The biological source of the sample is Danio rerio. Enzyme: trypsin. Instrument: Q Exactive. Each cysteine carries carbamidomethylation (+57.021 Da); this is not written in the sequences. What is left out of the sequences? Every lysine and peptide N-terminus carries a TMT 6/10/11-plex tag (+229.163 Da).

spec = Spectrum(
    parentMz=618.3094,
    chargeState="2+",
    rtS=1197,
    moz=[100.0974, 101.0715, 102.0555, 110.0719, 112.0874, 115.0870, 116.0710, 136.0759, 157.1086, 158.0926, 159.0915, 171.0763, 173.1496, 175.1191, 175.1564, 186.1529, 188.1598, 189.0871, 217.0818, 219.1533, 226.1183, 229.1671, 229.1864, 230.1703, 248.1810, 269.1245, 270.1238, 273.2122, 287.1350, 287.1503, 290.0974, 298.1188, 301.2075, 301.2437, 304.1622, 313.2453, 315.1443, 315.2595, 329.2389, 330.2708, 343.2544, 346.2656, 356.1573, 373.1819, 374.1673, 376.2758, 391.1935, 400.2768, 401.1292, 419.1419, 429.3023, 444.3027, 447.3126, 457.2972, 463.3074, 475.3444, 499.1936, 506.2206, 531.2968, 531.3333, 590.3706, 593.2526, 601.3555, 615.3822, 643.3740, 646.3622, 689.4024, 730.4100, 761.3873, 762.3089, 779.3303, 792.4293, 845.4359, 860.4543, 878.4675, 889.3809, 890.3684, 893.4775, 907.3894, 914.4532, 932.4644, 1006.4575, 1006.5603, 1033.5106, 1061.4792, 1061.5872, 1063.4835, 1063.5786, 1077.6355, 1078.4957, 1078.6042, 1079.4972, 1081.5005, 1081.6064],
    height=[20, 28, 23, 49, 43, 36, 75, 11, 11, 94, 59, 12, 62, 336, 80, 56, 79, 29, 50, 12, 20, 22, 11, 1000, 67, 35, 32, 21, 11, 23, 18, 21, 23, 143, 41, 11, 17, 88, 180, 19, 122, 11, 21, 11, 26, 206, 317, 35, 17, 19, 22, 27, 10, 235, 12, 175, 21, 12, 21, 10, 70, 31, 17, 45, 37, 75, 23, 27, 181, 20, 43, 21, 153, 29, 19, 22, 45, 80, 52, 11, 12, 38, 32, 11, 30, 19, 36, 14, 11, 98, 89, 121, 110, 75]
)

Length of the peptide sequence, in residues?
Residues: 8.

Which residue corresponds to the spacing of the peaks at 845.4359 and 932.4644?
The match is serine (S): gap 87.0285, residue mass 87.0320.

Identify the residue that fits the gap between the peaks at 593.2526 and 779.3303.
The gap equals 186.0777 and corresponds to tryptophan (W), which has a residue mass of 186.0793.

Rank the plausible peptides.
VQWSDSER - secure, 99%

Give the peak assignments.
y1 = 175.1191, y2 = 304.1622, y3 = 391.1935, y4 = 506.2206, y5 = 593.2526, y6 = 779.3303, y7 = 907.3894, b1 = 329.2389, b2 = 457.2972, b3 = 643.3740, b4 = 730.4100, b5 = 845.4359, b6 = 932.4644, y1-18 = 157.1086, y1-17 = 158.0926, y2-17 = 287.1350, y3-18 = 373.1819, y3-17 = 374.1673, y6-17 = 762.3089, y7-18 = 889.3809, y7-17 = 890.3684, b6-18 = 914.4532, a1 = 301.2437, a2 = 429.3023, a3 = 615.3822, int(SDS) = 290.0974, int(SDSE) = 419.1419, immonium Q = 101.0715, immonium E = 102.0555, immonium R-17 = 112.0874, immonium W = 159.0915, whole tag = 230.1703

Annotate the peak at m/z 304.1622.
m/z 304.1622 represents y2, namely the last 2 residues (ER), charge 1+.